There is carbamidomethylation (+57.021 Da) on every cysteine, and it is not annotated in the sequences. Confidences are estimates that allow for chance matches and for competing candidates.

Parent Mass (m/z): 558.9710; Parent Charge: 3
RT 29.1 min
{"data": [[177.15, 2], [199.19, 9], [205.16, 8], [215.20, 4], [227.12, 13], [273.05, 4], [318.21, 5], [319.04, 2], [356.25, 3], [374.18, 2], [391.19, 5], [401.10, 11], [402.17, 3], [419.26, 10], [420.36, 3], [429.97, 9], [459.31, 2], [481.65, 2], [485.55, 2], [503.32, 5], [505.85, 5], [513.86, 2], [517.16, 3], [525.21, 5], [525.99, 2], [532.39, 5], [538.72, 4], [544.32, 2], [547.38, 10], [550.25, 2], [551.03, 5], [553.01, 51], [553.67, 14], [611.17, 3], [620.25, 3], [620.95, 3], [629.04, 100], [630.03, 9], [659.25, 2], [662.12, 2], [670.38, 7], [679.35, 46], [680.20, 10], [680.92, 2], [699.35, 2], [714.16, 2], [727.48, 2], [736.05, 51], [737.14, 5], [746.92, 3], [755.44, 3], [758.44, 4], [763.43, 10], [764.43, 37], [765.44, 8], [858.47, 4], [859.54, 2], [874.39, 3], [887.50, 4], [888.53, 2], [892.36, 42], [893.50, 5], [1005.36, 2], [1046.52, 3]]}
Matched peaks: 503.32 y4, 858.47 y7 +PEE, 429.97 y7++, 1046.52 y9 +ST, 629.04 y11++ +PI, 679.35 y12++ +T, 736.05 y13++ +L, 764.43 y14++ +G, 205.16 b2 +FG, 318.21 b3 +L, 419.26 b4 +T, 401.10 b4-H2O, 553.01 precursor-H2O+++, 402.17 b4-H2O 13C, 420.36 b4 13C, 859.54 y7 13C
Top candidate: FGLTPISTPEEDLKK
Probability correct: 0.99
Modifications: none
Elemental formula: C76H123N17O25
Cleavages seen: 7 of 14
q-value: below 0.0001
Precursor neutral mass: 1673.891 Da
Order taken from the database: P5-I6, S7-T8, P9-E11, D12-K15

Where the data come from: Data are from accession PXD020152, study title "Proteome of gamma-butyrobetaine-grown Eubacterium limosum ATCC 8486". The sample under study is from Eubacterium limosum. Sample conditions: strain: ATCC 8486; genome: CP019962.1; material: cells; treatment: gamma-butyrobetaine as growth substrate; dose: 50 mM; medium: defined anaerobic low salt medium. Proteolysis: trypsin. MS/MS acquired on Orbitrap Fusion. Fragment tolerance: 0.5 m/z.